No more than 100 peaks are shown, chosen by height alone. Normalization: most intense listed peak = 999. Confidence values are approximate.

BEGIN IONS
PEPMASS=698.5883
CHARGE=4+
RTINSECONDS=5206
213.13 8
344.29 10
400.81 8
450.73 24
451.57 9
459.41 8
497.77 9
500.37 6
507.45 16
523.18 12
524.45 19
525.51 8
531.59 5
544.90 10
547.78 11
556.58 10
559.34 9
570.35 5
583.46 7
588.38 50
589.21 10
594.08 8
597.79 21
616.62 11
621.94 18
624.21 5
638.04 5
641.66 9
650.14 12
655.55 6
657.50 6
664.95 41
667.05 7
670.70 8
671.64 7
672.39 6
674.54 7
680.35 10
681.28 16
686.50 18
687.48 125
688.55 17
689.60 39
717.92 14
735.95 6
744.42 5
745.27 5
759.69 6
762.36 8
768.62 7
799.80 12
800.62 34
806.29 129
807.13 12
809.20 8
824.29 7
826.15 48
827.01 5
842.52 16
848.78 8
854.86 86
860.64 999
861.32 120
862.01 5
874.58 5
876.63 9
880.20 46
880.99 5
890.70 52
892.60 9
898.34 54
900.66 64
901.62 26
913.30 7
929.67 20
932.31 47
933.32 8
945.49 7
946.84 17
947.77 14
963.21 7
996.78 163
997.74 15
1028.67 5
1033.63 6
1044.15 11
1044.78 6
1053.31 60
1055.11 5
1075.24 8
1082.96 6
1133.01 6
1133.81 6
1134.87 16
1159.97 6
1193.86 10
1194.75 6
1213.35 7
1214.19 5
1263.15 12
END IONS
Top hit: VIYPVAHGEGHYYC[Carbamidomethyl]TDEIYQQLK[Label:13C(6)15N(2)], probability 99%
PTMs: carbamidomethylation on C14 and a heavy SILAC label on K23
Explained intensity: 59%
Bond coverage: 6 of 22
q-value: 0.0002
Source protein: Phosphoribosylformylglycinamidine synthase subunit PurQ (purQ, P65904)
Residues: 135-157
Taxon: Staphylococcus aureus
Observed mass: 2790.324 Da
Ion assignments: 664.95 is b17^3; 687.48 is y5; 688.55 is y5 iso1; 800.62 is y6; 806.29 is y20^3; 854.86 is y21-H2O^3 or y21-NH3^3; 860.64 is y21^3; 898.34 is y22^3; 932.31 is b16^2; 996.78 is b17^2; 1053.31 is b18^2

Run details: Derived from Staphylococcus aureus subsp. aureus str. Newman. Digest: trypsin. These are CID spectra. Fragments were measured at unit resolution, so match them within 0.5 m/z.